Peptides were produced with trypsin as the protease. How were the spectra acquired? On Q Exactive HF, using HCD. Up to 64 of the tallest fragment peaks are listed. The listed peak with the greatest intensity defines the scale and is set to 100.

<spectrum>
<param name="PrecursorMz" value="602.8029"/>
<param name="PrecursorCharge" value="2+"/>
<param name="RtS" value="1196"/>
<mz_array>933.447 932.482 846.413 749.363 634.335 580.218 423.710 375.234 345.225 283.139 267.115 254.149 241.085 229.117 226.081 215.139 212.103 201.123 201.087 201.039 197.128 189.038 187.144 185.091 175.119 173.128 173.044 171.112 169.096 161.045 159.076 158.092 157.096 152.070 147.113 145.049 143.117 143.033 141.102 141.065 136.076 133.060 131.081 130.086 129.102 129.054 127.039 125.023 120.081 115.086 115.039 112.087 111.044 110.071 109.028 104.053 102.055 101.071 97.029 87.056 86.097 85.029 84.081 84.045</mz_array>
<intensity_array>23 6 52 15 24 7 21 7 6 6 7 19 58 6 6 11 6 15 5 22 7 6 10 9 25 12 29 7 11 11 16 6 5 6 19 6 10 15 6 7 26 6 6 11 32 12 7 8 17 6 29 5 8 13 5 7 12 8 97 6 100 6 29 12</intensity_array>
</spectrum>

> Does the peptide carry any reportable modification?
Yep: carbamidomethylation on C7.

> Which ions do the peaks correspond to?
86.097	imm L/I
112.087	imm R-NH3
131.081	a2
141.065	b2-H2O
158.092	y1-NH3
159.076	b2
175.119	y1
254.149	b3-H2O
375.234	y3
423.710	y7++
634.335	y5
749.363	y6
846.413	y7
933.447	y8

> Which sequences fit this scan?
#1 GTLSPDC(+57.02)VVTR - 0.99

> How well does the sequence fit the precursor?
The calculated m/z comes out at 602.8032, for an error of -0.4 ppm.

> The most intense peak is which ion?
m/z 86.097 corresponds to imm L/I, i.e. the immonium ion of leucine or isoleucine.

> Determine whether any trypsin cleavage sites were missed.
Missed sites: 0.